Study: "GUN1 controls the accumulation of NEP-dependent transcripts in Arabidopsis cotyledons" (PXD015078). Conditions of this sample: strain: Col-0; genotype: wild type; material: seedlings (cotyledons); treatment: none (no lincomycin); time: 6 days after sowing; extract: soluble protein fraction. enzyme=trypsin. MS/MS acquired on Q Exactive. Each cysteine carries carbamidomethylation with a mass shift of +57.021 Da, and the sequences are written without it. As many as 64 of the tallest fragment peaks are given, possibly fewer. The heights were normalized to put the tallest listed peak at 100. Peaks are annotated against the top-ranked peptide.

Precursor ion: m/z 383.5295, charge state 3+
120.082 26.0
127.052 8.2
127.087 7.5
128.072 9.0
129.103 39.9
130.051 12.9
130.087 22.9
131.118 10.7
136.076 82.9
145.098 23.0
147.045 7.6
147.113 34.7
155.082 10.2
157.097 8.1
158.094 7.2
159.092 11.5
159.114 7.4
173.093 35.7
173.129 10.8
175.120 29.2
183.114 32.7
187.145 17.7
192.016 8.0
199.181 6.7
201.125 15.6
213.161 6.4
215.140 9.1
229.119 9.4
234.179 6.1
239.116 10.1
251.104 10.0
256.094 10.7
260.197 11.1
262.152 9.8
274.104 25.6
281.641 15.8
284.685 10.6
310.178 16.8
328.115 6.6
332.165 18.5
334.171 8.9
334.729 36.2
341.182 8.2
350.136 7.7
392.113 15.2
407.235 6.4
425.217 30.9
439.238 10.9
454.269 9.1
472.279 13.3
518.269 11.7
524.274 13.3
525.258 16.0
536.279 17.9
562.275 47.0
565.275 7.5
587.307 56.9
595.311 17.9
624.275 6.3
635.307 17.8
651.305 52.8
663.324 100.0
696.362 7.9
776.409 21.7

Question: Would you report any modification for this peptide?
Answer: Negative.

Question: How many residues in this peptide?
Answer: A total of 10 residues.

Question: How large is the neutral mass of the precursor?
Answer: 1147.567 Da, the result of (m/z minus 1.00728) times 3.

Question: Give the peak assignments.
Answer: {"175.120": "y1", "262.152": "y2", "425.217": "y3", "562.275": "y4", "281.641": "y4^2", "663.324": "y5", "332.165": "y5^2", "776.409": "y6", "525.258": "y9^2", "157.097": "b2", "587.307": "b6", "158.094": "y1-NH3", "129.103": "a2", "187.145": "int. TI-CO", "215.140": "int. TI", "239.116": "int. TH", "251.104": "int. YS", "256.094": "int. GDT-H2O", "274.104": "int. GDT", "136.076": "Y immonium"}

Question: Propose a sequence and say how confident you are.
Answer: VGDTITHYSR
Confidence: 0.99